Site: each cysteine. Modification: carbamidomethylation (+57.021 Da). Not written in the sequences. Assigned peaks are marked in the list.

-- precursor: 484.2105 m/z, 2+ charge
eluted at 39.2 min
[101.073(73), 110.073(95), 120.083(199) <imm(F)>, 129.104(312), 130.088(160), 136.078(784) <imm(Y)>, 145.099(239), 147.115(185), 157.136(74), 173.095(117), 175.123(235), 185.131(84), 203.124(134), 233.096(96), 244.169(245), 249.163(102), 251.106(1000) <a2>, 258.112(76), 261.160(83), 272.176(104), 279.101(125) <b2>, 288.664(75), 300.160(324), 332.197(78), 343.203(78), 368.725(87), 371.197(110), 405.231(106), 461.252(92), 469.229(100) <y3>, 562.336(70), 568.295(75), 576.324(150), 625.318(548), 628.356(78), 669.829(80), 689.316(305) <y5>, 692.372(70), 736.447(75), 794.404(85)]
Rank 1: DYGYFM(ox)R (prob. 75%)
Neutral mass: 966.406 Da

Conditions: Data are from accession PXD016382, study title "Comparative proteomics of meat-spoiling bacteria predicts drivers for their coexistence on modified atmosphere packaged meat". The sample: material: bacterial cells; medium: meat simulation medium; time: exponential growth phase. The peptides result from digestion with trypsin. Peptides were fragmented with HCD and the spectra were recorded on Q Exactive HF-X.